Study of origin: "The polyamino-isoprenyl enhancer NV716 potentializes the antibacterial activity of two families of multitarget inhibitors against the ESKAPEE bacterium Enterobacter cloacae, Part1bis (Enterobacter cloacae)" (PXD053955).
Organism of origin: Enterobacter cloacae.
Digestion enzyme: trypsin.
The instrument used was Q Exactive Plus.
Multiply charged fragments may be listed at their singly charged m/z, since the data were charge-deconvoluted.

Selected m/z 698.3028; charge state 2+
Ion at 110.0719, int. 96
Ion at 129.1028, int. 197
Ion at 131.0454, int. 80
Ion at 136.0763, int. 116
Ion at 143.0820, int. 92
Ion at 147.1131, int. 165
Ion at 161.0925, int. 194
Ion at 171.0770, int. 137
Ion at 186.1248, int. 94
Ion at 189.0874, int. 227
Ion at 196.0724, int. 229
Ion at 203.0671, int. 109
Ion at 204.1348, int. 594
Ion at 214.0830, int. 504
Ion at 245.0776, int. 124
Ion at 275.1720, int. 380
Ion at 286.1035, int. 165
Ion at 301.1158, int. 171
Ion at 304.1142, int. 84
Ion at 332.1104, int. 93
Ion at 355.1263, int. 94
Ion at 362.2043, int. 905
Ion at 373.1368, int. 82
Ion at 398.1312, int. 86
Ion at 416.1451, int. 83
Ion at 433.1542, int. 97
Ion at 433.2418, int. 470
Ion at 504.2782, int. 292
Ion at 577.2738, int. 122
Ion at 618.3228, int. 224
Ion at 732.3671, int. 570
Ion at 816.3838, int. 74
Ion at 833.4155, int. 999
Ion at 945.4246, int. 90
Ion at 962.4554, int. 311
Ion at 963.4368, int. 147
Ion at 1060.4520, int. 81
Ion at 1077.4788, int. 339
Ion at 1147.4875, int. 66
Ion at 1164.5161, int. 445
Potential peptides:
- (carb)-STSDETNNAASAGK	0.85
- anything else	0.15
PTMs: carbamylation on the N-terminus
Precursor mass error: +0.0 ppm
Explained intensity: 90%
Bonds covered: 13 of 13
Organism: Enterobacter cloacae
Neutral mass: 1394.591 Da
Residues the ladder does not order: none
Ion assignments:
- y_1+ +K, 147.1131
- y_2+ +G, 204.1348
- y_3+ +A, 275.1720
- y_4+ +S, 362.2043
- y_5+ +A, 433.2418
- y_6+ +A, 504.2782
- y_7+ +N, 618.3228
- y_8+ +N, 732.3671
- y_9+ +T, 833.4155
- y_10+ +E, 962.4554
- y_11+ +D, 1077.4788
- y_12+ +S, 1164.5161
- b_1+ +(carb)-S, 131.0454
- y_1-H2O+, 129.1028
- y_2-H2O+, 186.1248
- y_9-NH3+, 816.3838
- y_10-NH3+, 945.4246
- y_11-NH3+, 1060.4520
- y_12-NH3+, 1147.4875
- b_2-H2O+, 214.0830
- b_3-H2O+, 301.1158
- b_4-H2O+, 416.1451
- internal AA, 143.0820
- internal TS-CO, 161.0925
- internal TS-H2O, 171.0770
- internal TS, 189.0874
- internal SD, 203.0671
- internal DE, 245.0776
- internal TSD-H2O, 286.1035
- internal TSD, 304.1142
- internal SDE, 332.1104
- internal TSDE, 433.1542